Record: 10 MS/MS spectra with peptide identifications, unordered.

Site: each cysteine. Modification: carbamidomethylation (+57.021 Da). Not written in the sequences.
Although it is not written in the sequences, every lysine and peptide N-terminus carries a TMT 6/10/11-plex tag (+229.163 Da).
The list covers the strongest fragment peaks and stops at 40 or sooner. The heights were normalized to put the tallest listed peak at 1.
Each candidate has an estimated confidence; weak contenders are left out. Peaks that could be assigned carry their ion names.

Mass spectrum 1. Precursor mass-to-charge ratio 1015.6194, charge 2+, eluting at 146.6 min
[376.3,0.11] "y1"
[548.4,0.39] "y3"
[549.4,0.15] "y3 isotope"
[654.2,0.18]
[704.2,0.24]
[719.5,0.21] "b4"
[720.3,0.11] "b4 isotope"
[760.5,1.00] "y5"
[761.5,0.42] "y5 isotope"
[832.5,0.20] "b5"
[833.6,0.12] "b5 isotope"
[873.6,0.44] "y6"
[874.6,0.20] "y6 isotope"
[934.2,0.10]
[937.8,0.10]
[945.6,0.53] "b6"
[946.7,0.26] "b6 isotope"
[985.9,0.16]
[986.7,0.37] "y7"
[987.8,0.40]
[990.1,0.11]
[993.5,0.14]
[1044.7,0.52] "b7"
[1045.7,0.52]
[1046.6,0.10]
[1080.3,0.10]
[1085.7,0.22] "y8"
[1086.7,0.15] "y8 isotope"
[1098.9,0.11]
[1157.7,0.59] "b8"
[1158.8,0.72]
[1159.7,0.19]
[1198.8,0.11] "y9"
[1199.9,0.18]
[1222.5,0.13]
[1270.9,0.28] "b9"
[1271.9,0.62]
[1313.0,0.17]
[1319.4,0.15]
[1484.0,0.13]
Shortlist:
1. VFNELLVLLPDTAK | 0.99
Modifications: only the fixed ones
Calculated monoisotopic mass: 2029.2229 Da
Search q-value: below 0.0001
Protein's organism: Homo sapiens
Measured neutral mass: 2029.224 Da
Order not fixed by the main ion series: V1-E4, P10-D11, T12-A13

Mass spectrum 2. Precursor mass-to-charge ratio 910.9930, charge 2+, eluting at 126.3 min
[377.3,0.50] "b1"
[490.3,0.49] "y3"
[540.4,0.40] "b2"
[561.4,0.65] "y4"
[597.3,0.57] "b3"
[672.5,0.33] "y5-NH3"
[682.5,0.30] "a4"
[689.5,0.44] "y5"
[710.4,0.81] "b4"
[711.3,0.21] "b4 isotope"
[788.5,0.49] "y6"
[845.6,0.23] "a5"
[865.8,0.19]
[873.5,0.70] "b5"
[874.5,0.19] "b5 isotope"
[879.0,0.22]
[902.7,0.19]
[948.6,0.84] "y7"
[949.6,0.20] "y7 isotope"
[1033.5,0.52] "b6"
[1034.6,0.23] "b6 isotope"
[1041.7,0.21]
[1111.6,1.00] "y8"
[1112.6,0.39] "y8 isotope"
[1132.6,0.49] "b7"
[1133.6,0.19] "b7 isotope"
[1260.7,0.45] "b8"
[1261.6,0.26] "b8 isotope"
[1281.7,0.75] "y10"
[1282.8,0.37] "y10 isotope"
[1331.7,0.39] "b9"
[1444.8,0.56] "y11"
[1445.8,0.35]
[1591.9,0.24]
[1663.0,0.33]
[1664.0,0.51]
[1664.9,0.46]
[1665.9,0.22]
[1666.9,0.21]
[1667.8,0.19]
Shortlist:
1. FYGLYCVQAGGK | 0.99
Modifications: only the fixed ones
Calculated monoisotopic mass: 1819.9697 Da
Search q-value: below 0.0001
Protein's organism: Homo sapiens
Measured neutral mass: 1819.971 Da
Order not fixed by the main ion series: G10-K12

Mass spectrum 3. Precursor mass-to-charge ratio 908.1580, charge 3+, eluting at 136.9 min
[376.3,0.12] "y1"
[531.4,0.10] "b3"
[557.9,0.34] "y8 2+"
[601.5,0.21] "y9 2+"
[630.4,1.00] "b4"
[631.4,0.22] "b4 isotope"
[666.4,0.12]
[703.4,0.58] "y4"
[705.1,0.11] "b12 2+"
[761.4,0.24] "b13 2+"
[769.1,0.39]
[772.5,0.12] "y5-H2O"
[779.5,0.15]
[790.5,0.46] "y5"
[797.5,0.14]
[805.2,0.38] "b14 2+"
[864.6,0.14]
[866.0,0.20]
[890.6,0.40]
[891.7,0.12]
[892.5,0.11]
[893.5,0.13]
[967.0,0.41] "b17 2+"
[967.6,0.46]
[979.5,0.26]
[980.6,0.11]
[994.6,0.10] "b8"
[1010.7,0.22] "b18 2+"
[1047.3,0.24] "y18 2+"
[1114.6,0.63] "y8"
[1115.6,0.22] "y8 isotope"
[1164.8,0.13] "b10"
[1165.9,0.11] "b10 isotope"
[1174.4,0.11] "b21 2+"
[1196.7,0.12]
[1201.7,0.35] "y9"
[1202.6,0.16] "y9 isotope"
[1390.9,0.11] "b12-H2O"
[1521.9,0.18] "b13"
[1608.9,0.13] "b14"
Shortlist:
1. ETAVPGPLGIEDISPNLSPDDK | 0.90
Modifications: only the fixed ones
Calculated monoisotopic mass: 2721.4478 Da
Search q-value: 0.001
Protein's organism: Homo sapiens
Measured neutral mass: 2721.452 Da
Order not fixed by the main ion series: E1-A3, P5-L8, G9-I10, E11-D12, P15-L17, P19-D21

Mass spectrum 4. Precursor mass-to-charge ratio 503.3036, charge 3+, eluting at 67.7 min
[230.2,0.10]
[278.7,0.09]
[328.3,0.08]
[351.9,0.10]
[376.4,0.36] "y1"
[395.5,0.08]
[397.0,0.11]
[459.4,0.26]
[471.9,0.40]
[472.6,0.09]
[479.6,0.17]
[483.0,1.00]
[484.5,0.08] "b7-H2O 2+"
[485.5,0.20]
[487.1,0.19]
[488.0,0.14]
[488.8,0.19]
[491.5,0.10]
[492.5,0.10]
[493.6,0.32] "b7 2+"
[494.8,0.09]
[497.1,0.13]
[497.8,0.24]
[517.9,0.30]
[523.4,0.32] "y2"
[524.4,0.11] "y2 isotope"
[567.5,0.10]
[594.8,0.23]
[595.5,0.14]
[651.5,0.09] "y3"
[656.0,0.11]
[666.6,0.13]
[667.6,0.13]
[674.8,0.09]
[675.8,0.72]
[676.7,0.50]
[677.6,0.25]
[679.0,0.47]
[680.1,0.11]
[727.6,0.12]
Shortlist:
1. RPTVSSQFK | 0.90
Modifications: only the fixed ones
Calculated monoisotopic mass: 1506.8924 Da
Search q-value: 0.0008
Protein's organism: Homo sapiens
Measured neutral mass: 1506.889 Da
Order not fixed by the main ion series: R1-S6

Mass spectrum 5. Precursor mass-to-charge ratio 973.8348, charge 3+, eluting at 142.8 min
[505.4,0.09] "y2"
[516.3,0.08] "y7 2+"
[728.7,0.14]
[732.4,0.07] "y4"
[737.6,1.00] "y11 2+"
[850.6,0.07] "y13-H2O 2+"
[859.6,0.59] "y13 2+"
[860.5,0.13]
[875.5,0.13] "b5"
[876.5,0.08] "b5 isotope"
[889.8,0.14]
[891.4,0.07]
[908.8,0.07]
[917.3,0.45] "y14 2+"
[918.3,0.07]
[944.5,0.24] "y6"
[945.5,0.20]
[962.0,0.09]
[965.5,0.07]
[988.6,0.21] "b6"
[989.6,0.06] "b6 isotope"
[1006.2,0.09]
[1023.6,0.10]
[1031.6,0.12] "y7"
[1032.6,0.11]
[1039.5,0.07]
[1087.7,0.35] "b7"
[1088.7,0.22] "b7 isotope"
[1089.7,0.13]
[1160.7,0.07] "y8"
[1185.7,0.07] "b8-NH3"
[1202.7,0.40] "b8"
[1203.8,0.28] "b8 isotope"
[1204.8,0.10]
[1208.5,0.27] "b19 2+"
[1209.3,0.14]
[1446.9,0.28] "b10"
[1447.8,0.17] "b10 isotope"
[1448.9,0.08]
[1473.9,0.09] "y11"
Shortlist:
1. VWCSIIVDPFPSEESPDNIEK | 0.99
Modifications: only the fixed ones
Calculated monoisotopic mass: 2918.4778 Da
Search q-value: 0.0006
Protein's organism: Homo sapiens
Measured neutral mass: 2918.483 Da
Order not fixed by the main ion series: V1-I5, P9-F10, P11-E13, P16-D17, N18-I19, E20-K21

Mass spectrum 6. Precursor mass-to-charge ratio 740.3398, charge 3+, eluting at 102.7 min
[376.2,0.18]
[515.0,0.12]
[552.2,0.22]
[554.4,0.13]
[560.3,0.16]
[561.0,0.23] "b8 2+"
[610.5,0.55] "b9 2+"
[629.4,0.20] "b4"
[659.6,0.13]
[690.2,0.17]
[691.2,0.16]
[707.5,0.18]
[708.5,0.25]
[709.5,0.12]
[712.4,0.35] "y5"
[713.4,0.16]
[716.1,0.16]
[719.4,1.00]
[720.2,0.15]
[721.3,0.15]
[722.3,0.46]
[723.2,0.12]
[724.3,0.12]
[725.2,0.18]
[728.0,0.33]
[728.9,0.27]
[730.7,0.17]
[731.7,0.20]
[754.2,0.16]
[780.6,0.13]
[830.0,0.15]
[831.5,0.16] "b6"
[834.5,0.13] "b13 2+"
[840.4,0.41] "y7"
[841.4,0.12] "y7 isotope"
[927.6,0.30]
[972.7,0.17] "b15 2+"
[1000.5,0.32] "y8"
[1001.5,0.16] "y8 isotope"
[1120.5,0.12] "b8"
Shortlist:
1. AQSLTTCEVCGACFETR | 0.99
Modifications: only the fixed ones
Calculated monoisotopic mass: 2218.0020 Da
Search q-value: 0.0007
Protein's organism: Homo sapiens
Measured neutral mass: 2217.998 Da
Order not fixed by the main ion series: A1-L4, C7-E8, G11-A12, F14-E15, T16-R17

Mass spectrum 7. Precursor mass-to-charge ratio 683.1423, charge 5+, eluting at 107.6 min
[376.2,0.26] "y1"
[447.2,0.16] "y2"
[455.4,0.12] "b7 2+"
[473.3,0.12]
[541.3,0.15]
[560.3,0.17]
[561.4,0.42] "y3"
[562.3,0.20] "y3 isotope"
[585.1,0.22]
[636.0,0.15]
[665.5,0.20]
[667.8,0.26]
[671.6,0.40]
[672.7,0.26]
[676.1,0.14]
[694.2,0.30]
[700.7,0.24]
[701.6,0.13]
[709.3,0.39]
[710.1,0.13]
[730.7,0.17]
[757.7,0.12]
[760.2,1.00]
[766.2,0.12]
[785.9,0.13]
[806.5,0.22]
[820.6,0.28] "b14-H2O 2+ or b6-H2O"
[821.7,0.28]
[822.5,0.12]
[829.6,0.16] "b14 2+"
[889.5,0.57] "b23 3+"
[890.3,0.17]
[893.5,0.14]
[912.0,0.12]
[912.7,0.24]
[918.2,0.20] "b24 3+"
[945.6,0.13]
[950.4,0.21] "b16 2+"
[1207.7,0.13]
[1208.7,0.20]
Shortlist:
1. TALHDAAMADCPSSIQLLCDHGASVNAK | 0.90
Modifications: only the fixed ones
Calculated monoisotopic mass: 3410.6787 Da
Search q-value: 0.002
Protein's organism: Homo sapiens
Measured neutral mass: 3410.675 Da
Order not fixed by the main ion series: T1-A7, M8-S14, I15-Q16, L17-A23

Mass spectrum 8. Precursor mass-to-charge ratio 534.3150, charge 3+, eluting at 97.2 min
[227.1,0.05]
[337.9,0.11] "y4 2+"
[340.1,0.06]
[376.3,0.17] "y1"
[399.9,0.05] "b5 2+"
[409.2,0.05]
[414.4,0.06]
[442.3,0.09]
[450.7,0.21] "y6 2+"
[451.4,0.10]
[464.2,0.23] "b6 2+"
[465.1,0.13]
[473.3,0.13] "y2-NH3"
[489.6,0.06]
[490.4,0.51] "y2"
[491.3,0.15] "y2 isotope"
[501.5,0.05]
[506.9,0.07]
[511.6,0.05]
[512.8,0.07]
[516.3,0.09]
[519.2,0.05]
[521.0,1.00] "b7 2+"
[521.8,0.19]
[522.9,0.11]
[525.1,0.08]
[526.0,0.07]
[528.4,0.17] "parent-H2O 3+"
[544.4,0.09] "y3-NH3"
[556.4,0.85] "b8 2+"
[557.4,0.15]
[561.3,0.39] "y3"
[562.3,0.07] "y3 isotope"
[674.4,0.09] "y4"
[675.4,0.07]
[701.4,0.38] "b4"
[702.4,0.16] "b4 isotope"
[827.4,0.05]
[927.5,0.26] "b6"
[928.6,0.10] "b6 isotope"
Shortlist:
1. LTEQPELANK | 0.99
Modifications: only the fixed ones
Calculated monoisotopic mass: 1599.9238 Da
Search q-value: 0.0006
Protein's organism: Homo sapiens
Measured neutral mass: 1599.923 Da
Order not fixed by the main ion series: L1-Q4

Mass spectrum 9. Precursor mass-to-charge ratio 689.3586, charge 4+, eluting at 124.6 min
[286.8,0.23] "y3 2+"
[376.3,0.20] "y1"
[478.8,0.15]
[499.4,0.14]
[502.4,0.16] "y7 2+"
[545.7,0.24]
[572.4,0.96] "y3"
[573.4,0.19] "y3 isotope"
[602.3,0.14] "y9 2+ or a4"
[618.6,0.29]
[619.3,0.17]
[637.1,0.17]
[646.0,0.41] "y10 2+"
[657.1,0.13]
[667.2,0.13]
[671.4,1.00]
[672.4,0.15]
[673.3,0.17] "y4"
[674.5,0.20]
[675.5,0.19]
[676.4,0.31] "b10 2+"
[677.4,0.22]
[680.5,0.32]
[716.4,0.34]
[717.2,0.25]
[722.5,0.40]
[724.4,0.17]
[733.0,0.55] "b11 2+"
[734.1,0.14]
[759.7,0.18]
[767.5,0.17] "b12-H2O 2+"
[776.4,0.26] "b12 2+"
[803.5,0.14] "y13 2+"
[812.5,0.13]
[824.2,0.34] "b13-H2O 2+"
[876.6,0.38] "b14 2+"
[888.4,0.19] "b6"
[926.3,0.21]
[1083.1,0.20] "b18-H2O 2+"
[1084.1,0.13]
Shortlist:
1. EVATEEFNSDISLSDNTTPVK | 0.99
Modifications: only the fixed ones
Calculated monoisotopic mass: 2753.4013 Da
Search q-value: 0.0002
Protein's organism: Homo sapiens
Measured neutral mass: 2753.405 Da
Order not fixed by the main ion series: E1-E6, F7-N8, S9-D10, L13-S14, D15-T17, P19-V20

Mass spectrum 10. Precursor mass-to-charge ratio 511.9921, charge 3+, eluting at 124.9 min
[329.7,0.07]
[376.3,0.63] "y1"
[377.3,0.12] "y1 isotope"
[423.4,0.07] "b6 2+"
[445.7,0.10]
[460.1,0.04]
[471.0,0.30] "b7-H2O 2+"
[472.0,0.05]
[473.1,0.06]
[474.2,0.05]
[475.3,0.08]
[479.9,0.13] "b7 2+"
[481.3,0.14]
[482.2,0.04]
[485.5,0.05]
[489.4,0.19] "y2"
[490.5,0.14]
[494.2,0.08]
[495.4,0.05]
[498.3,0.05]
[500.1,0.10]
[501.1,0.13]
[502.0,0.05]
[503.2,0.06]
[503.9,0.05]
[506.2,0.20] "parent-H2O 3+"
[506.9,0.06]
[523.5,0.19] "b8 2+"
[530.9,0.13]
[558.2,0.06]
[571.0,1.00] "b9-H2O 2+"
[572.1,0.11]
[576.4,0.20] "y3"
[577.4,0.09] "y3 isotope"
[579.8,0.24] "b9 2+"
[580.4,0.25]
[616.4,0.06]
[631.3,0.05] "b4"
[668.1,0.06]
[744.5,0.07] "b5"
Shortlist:
1. TSNVLTLSLK | 0.99
Modifications: only the fixed ones
Calculated monoisotopic mass: 1532.9543 Da
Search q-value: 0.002
Protein's organism: Homo sapiens
Measured neutral mass: 1532.954 Da
Order not fixed by the main ion series: T1-V4

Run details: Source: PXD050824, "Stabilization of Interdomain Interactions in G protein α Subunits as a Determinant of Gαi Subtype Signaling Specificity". The sample under study is from Homo sapiens. Protease used: trypsin. Instrument: Orbitrap Fusion (fragmentation by CID). MS2 resolution: low (0.5 m/z tolerance).